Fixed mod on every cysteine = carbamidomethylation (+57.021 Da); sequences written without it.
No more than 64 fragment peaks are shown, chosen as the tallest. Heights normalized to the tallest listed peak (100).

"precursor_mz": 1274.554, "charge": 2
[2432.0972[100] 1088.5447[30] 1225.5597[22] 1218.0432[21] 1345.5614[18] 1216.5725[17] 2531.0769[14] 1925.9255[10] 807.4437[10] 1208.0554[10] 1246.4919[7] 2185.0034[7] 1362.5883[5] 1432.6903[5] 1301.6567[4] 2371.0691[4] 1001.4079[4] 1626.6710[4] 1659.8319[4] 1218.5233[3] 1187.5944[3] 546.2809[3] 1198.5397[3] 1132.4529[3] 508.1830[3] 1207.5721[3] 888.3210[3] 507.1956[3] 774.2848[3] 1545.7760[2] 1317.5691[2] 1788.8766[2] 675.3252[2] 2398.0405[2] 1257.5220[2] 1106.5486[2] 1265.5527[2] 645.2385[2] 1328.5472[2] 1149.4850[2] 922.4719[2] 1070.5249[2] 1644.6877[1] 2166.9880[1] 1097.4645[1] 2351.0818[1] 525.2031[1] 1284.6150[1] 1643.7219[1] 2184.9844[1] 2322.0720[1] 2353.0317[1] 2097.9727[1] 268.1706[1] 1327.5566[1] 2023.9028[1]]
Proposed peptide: QHSGDHENLMNVPS[+79.9663]DK[+4.0251]EMFSR[+6.0201] (high)
Mods: phosphorylation on S14, a SILAC label on K16 and a heavy SILAC label on R21; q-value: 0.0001; Protein match: Phosphoprotein associated with glycosphingolipid-enriched microdomains 1 (PAG1, Q9NWQ8); Location: 48-68
Peak annotations: 268.1706 [y2] | 546.2809 [y4] | 675.3252 [y5] | 807.4437 [y6] | 922.4719 [y7] | 2023.9028 [y16] | 525.2031 [b5] | 1149.4850 [b10] | 1362.5883 [b12] | 1088.5447 [y9-H3PO4] | 1301.6567 [y11-H3PO4] | 1432.6903 [y12-H3PO4] | 1545.7760 [y13-H3PO4] | 1659.8319 [y14-H3PO4] | 1788.8766 [y15-H3PO4] | 1925.9255 [y16-H3PO4] | 2097.9727 [y18-H3PO4] | 2185.0034 [y19-H3PO4] | 2322.0720 [y20-H3PO4] | 507.1956 [b5-H2O] | 508.1830 [b5-NH3] | 645.2385 [b6-NH3] | 774.2848 [b7-NH3] | 888.3210 [b8-NH3] | 1001.4079 [b9-NH3] | 1132.4529 [b10-NH3] | 1246.4919 [b11-NH3] | 1345.5614 [b12-NH3] | 1225.5597 [p-H3PO4^2] | 1265.5527 [p-H2O^2]

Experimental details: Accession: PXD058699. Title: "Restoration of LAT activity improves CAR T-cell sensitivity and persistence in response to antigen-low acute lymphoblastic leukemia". The sample is from Homo sapiens. The protease here was trypsin. The data come from Q Exactive HF-X. These are deconvoluted peaks, so an ion of higher charge, the precursor included, can appear at its 1+ m/z.